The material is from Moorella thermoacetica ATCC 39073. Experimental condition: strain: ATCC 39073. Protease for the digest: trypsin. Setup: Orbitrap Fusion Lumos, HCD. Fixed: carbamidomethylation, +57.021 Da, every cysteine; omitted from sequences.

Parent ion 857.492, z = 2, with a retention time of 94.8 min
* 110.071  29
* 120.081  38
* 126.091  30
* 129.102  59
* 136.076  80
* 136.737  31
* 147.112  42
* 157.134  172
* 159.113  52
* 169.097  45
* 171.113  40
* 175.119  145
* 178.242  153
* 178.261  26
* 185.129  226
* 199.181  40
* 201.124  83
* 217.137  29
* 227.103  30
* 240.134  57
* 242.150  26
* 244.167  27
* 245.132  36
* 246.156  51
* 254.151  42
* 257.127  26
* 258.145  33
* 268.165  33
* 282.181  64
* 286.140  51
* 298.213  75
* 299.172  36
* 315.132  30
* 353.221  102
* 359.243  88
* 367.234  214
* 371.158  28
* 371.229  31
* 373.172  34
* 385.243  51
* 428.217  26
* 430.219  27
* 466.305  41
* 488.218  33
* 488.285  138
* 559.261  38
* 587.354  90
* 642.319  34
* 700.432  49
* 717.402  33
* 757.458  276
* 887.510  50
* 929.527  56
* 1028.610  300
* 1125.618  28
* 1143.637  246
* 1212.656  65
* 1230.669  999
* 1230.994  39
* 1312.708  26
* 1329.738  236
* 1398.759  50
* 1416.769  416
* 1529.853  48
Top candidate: ALISVSDK[Acetyl]TGLVELAR
How sure: strong, 90%
Elemental formula: C75H132N20O25
Theoretical neutral mass: 1712.9673 Da
Explained intensity: 74%
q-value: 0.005
Observed mass: 1712.969 Da
Stretches of unproven order: A1-L2, K8-T9
Peaks accounted for: imm K(ac)-NH3 126.091 | a_2 157.134 | int. GL 171.113 | y_1 175.119 | b_2 185.129 | int. IS 201.124 | y_2 246.156 | int. DK[Acetyl]-CO 258.145 | int. DK[Acetyl] 286.140 | b_3 298.213 | y_3 359.243 | b_4-H2O 367.234 | int. TGLV 371.229 | int. SDK[Acetyl] 373.172 | b_4 385.243 | b_5-H2O 466.305 | y_4 488.285 | y_5 587.354 | y_6 700.432 | y_7 757.458 | y_9 1028.610 | y_10-H2O 1125.618 | y_10 1143.637 | y_11-H2O 1212.656 | y_11 1230.669 | y_12-NH3 1312.708 | y_12 1329.738 | y_13-H2O 1398.759 | y_13 1416.769 | y_14 1529.853